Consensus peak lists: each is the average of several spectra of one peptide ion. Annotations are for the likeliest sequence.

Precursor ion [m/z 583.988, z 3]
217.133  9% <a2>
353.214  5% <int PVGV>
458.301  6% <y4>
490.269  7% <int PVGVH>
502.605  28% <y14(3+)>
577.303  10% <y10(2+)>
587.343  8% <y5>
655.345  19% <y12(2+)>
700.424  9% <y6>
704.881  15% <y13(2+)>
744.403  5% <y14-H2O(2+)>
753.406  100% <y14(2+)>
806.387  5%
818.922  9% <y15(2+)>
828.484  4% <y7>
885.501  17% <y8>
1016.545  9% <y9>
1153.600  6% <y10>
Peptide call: IMPVGVHMGQLELGLR
Confidence: 0.99
Modified residues: none
Calculated monoisotopic mass: 1748.9430 Da
Share of listed intensity explained: 98%
Order taken from the database: G5-V6, L13-R16

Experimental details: The sample was taken from Zea mays. These are CID spectra.